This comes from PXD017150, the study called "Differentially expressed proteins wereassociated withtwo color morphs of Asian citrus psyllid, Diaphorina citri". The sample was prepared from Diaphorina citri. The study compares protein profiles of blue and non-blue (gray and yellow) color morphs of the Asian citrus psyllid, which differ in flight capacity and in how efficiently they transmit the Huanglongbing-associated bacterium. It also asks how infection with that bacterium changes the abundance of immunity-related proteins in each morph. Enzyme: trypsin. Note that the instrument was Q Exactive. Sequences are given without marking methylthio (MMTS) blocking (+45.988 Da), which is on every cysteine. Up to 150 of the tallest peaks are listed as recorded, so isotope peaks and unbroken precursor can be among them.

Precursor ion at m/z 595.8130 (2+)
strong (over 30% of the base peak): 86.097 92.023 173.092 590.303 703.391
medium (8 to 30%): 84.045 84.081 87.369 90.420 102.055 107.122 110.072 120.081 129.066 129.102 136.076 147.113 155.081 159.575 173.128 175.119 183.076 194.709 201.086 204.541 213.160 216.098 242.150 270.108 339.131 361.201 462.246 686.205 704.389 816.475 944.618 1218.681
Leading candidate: EASSILQTWR (99%)
Molecular formula: C52H83N15O17; Error: +1.9 ppm; Share of listed intensity explained: 54%; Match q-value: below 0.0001; From protein: kynurenine--oxoglutarate transaminase (LOC103510911, A0A3Q0J1R7); Protein positions: 479-488; Protein's organism: Diaphorina citri; Order not shown by the fragments: E1-A2
Explained peaks: imm. E-H2O = 84.045, imm. L/I = 86.097, a1 = 102.055, a2 = 173.092, y1 = 175.119, b2-H2O = 183.076, b2 = 201.086, LQ internal = 242.150, b3-H2O = 270.108, y2 = 361.201, y3 = 462.246, y4 = 590.303, y5 = 703.391, y5 isotope = 704.389, y6 = 816.475